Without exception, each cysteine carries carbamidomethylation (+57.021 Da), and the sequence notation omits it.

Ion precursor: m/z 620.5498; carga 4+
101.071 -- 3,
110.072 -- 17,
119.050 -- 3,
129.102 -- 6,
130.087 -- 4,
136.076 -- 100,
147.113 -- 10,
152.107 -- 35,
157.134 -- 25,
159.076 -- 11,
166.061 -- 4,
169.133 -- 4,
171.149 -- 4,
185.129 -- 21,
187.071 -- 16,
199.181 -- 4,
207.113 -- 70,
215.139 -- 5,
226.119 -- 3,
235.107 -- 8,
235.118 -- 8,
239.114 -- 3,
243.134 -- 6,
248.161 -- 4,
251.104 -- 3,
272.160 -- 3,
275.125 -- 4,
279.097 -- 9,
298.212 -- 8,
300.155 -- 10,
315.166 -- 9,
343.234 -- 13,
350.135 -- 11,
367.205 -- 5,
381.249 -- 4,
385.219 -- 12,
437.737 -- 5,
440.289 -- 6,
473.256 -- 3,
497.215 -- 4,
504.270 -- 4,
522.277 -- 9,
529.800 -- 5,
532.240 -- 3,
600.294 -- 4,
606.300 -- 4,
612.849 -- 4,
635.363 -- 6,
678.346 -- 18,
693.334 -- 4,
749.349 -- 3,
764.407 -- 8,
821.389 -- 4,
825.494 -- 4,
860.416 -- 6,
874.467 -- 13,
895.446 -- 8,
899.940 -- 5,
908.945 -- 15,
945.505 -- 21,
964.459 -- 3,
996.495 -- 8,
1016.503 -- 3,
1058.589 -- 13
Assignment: AYDALEPHFDK[+68.0262]QTMEIHHTK - 90%
Modifications: crotonylation on K11 | Elemental formula: C111H163N29O34S | Calculated mass: 2478.1638 Da | Error: +2.5 ppm | Matched intensity: 69% | Bonds covered: 12 of 19 | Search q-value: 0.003 | Source protein: Superoxide dismutase [Mn] (sodA, P66828) | Organism: Escherichia coli | Order taken from the database: A1-Y2, A4-E6, H8-Q12
Marked peaks: 136.076 -> imm. Y, 207.113 -> a2, 157.134 -> internal AL-CO, 185.129 -> internal AL, 110.072 -> imm. H, 187.071 -> internal DA, 908.945 -> y14++, 385.219 -> y3, 159.076 -> internal DA-CO, 350.135 -> b3, 300.155 -> internal DAL, 147.113 -> y1, 279.097 -> internal YD, 522.277 -> y4, 235.107 -> b2, 764.407 -> y6, 996.495 -> y8, 235.118 -> internal PH, 895.446 -> y7, 860.416 -> y13++, 635.363 -> y5, 129.102 -> y1-H2O, 243.134 -> internal LE, 899.940 -> y14-H2O++, 215.139 -> internal LE-CO, 130.087 -> y1-NH3, 248.161 -> y2, 821.389 -> internal PHFDK[+68.0262]Q, 504.270 -> y4-H2O, 275.125 -> internal HH, 693.334 -> internal PHFDK[+68.0262], 497.215 -> internal PHFD, 606.300 -> y14+++, 101.071 -> imm. Q, 251.104 -> internal YD-CO, 964.459 -> y15-H2O++, 239.114 -> internal HT

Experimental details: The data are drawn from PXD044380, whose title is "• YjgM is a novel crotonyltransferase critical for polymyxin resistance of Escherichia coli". Taxonomy: Escherichia coli. Sample conditions: material: whole-cell protein; genotype: wild type; extract: crotonyl-lysine peptide enrichment. Proteins were proteolysed with trypsin. MS2 spectra: HCD, acquired on Q Exactive.